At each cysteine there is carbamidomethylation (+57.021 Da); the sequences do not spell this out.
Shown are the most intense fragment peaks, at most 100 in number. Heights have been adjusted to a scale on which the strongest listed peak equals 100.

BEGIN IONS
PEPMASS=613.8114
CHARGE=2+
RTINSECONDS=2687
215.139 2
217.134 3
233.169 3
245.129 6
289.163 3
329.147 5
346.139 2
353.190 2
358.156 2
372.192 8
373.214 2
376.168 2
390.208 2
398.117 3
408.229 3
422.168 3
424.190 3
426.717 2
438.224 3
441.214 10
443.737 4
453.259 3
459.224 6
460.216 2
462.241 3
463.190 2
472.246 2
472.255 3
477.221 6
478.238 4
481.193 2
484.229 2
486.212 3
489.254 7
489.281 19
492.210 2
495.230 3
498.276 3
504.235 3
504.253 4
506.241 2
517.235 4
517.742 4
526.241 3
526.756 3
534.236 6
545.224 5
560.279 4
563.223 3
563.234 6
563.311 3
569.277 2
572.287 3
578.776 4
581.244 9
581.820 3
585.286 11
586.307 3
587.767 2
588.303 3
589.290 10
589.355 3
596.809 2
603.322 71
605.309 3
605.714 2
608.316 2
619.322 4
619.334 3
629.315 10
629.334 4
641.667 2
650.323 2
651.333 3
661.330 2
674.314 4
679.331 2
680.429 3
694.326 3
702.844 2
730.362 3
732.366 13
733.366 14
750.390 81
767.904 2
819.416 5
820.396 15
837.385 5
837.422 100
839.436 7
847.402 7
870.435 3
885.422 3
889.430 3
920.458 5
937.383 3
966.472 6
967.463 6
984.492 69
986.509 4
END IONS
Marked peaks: 289.16 = y2, 489.28 = y4, 603.32 = y5, 750.39 = y6, 837.42 = y7, 984.49 = y8, 390.21 = b3, 472.26 = y4-NH3, 733.37 = y6-NH3, 819.42 = y7-H2O, 820.40 = y7-NH3, 966.47 = y8-H2O, 967.46 = y8-NH3, 372.19 = b3-H2O, 459.22 = b4-H2O, 920.46 = b8-H2O, 215.14 = a2
Top candidate: ELFSFNSLNR [99%]
Modified residues: none | Chemical formula: C55H83N15O17 | Cleavages seen: 6 of 9 | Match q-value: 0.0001 | Observed mass: 1225.608 Da

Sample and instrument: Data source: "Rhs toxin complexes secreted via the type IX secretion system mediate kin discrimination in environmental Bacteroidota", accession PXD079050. The biological source of the sample is Chryseobacterium nematophagum. Conditions of this sample: material: culture supernatant (secreted proteins); genotype: wild type; time: overnight culture; extract: TCA precipitation. The proteins were cleaved with trypsin. The spectra were recorded on timsTOF HT.